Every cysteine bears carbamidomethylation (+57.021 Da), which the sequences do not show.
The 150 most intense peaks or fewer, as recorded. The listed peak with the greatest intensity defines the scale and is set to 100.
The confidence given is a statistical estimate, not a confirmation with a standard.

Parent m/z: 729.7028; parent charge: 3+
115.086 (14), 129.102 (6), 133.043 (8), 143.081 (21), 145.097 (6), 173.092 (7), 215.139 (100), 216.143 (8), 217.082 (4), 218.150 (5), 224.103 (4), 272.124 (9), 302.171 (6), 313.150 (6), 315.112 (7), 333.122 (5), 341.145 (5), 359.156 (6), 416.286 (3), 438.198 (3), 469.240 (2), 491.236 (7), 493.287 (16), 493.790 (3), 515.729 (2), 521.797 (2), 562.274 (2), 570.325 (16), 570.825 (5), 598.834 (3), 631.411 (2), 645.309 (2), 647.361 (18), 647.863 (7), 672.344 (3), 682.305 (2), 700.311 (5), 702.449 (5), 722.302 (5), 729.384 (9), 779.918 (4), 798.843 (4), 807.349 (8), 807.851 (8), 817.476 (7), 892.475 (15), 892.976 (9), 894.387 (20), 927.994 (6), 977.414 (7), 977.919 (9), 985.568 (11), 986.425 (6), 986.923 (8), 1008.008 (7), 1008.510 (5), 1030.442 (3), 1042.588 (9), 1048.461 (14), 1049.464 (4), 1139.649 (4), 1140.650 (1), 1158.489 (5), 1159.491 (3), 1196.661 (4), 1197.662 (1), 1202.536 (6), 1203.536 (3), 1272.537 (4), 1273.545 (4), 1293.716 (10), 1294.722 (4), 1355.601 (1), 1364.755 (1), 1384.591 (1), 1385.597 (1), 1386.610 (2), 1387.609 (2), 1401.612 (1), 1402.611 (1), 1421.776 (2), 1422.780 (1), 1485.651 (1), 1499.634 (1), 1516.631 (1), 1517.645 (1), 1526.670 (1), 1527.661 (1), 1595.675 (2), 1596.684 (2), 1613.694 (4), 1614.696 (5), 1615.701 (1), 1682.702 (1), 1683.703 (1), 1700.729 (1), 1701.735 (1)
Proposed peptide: ATCAPQHGAPGPGPADASKVVAK
Assignment confidence: 0.99
Calculated monoisotopic mass: 2186.0902 Da
Protein: Filamin-A (FLNA, P21333)
Protein positions: 2541-2563
Organism: Homo sapiens
Observed mass: 2186.087 Da
Interpreted peaks: b9 at 894.387; y14²⁺ at 647.361; y10²⁺ at 493.287; y12²⁺ at 570.325; y19²⁺ at 892.475; b11 at 1048.461; y10 at 985.568; y14 at 1293.716; y11 at 1042.588; y19²⁺ iso1 at 892.976; imm(C(cam)) at 133.043; y14²⁺ iso1 at 647.863; y8 at 817.476; b3-H2O at 315.112; int PQHGA at 491.236; b2 at 173.092; y21²⁺ at 1008.008; b13 at 1202.536; y1-H2O at 129.102; y20²⁺ at 927.994; a2 at 145.097; int GPAD at 341.145; y7 at 702.449; b3 at 333.122; y2 at 218.150; y12²⁺ iso1 at 570.825; y21²⁺ iso1 at 1008.510; y12 at 1139.649; y17²⁺ at 779.918; y13 at 1196.661; y14 iso1 at 1294.722; b11 iso1 at 1049.464; y10²⁺ iso1 at 493.790; y13²⁺ at 598.834; b11-H2O at 1030.442; b13 iso1 at 1203.536; y4 at 416.286; int PGPAD at 438.198; y21³⁺ at 672.344; y6 at 631.411; b11-H2O²⁺ at 515.729; y11²⁺ at 521.797; y16 at 1421.776; y13 iso1 at 1197.662; y12 iso1 at 1140.650; b16 at 1485.651; y15 at 1364.755; y16 iso1 at 1422.780

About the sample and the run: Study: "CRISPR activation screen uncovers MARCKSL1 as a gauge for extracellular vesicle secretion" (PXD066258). Species: Homo sapiens. Digestion protease: trypsin. Fragmentation mode: HCD.